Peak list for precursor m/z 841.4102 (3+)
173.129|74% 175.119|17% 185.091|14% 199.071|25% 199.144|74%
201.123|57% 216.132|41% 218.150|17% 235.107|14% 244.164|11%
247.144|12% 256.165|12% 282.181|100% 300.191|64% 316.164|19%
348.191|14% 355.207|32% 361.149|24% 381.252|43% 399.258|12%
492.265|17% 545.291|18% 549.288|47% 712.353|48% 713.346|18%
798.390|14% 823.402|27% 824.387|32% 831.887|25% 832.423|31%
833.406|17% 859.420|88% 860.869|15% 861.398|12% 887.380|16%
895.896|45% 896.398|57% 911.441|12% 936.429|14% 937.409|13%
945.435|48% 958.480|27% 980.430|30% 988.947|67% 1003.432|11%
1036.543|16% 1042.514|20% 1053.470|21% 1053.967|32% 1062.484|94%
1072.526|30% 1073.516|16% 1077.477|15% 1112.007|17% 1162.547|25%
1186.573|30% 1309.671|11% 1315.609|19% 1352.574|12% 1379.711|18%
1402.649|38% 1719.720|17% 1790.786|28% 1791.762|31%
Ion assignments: 218.150 (y2), 355.207 (y3), 492.265 (y4), 549.288 (y5), 712.353 (y6), 859.420 (y7), 958.480 (y8), 1072.526 (y9), 1186.573 (y10), 1315.609 (y11), 1402.649 (y12), 1719.720 (y15), 1790.786 (y16), 895.896 (y16^2+), 945.435 (y17^2+), 988.947 (y18^2+), 1062.484 (y19^2+), 1112.007 (y20^2+), 1162.547 (y21^2+), 199.144 (b2), 300.191 (b3), 399.258 (b4), 201.123 (y2-NH3), 887.380 (y16-NH3^2+), 936.429 (y17-H2O^2+), 980.430 (y18-NH3^2+), 1053.470 (y19-H2O^2+), 1053.967 (y19-NH3^2+), 282.181 (b3-H2O), 381.252 (b4-H2O), 235.107 (internal FS), 247.144 (internal VF), 348.191 (internal TVF), 896.398 (y16^2+ isotope)
Match: VVTVFSVAD(-h2o)GYSENNVFYGHHAK (confidence 0.85)
PTMs: dehydration on D9 | Precursor error: +2.4 ppm | Intensity explained: 68% | Bonds covered: 18 of 22 | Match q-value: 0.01 | Source protein: WD repeat-containing protein 1 (Wdr1, O88342) | Protein's organism: Mus musculus | Observed mass: 2521.209 Da | Residues whose order the peaks leave open: D9-Y11, A22-K23

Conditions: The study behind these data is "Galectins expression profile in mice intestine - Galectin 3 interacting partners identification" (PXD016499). The sample was sourced from Mus musculus. Sample conditions: strain: C57BL/6; material: jejunum enterocytes. Digestion enzyme: trypsin. Tandem mass spectra were obtained by HCD.